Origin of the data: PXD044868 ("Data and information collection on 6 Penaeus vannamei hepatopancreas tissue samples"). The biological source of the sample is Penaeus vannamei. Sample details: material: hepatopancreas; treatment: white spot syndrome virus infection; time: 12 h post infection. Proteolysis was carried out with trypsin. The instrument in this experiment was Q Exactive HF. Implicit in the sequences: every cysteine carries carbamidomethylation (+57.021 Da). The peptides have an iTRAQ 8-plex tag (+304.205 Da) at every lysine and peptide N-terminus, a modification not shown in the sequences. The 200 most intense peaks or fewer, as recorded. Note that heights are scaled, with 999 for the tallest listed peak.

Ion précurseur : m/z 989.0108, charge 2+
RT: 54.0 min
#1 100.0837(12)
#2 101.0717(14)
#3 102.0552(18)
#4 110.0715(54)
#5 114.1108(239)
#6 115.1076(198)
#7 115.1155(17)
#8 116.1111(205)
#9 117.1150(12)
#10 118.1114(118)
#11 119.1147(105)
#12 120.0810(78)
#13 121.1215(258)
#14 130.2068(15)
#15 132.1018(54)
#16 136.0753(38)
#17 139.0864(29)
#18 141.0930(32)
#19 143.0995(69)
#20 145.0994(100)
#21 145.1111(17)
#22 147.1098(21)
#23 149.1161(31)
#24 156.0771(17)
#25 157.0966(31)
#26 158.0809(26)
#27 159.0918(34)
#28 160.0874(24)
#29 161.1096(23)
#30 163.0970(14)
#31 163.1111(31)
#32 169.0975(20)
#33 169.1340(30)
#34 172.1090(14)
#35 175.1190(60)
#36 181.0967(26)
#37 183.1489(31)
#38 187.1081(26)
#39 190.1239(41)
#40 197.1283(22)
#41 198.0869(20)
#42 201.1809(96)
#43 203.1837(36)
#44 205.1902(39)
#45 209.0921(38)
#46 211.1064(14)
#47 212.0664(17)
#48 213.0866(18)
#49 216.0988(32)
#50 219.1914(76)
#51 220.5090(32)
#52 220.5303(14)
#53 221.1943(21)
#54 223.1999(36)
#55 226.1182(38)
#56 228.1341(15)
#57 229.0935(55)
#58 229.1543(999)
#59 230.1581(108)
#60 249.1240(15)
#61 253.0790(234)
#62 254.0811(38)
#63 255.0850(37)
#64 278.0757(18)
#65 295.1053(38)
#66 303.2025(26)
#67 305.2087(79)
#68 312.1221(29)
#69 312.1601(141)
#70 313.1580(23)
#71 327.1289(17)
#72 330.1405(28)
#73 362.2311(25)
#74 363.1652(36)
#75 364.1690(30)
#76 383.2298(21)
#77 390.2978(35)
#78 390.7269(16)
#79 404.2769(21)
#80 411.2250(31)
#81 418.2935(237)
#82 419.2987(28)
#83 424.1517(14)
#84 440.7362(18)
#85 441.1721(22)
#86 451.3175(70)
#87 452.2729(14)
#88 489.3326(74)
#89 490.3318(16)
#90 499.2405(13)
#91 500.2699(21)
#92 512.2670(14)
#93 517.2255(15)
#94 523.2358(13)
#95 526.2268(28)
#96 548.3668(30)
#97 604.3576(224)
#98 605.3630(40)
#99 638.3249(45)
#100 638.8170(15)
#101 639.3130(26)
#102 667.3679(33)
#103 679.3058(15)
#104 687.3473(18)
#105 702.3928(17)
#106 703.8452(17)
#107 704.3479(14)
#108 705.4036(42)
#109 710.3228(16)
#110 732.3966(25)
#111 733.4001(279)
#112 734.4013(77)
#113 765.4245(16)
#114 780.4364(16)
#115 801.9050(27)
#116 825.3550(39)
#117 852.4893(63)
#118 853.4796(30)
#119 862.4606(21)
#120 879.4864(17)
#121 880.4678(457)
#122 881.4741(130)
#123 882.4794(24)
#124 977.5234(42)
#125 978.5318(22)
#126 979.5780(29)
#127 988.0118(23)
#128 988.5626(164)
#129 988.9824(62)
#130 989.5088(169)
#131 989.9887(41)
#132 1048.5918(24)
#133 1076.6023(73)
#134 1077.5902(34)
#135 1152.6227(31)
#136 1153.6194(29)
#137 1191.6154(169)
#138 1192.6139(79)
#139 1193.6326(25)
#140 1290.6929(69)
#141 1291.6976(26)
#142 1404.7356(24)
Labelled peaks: 132.1018 y1 +L, 229.1543 y2 +P, 418.2935 b1 +I, 489.3326 b2 +A, 604.3576 b3 +D, 733.4001 b4 +E, 880.4678 b5 +F, 977.5234 b6 +P, 1076.6023 b7 +V, 1191.6154 b8 +D, 1290.6929 b9 +V, 1404.7356 b10 +N, 862.4606 b5-H2O, 390.2978 a1, 705.4036 a4, 1048.5918 a7, 169.1340 int PV-CO, 197.1283 int PV, 198.0869 int NT-H2O, 216.0988 int NT, 229.0935 int NN, 330.1405 int NNT, 411.2250 int PVDV, 639.3130 int PVDVNN, 102.0552 imm(E), 114.1108 reporter, 115.1076 reporter, 115.1155 reporter, 116.1111 reporter, 117.1150 reporter, 118.1114 reporter, 119.1147 reporter, 121.1215 reporter, 230.1581 y2 M+1, 419.2987 b1 M+1, 490.3318 b2 M+1, 605.3630 b3 M+1, 734.4013 b4 M+1, 881.4741 b5 M+1, 882.4794 b5 M+2, 978.5318 b6 M+1, 1192.6139 b8 M+1, 1291.6976 b9 M+1
Shortlist: {"IADEFPVDVNNTEPL": "99%"}
Modified residues: only the fixed ones
Precursor error: +1.3 ppm
Matched intensity: 57%
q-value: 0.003
Protein: T-complex protein 1 subunit epsilon (C7M84_020923, A0A3R7P4W6)
Organism: Penaeus vannamei
Cleavage: one end was not made by the enzyme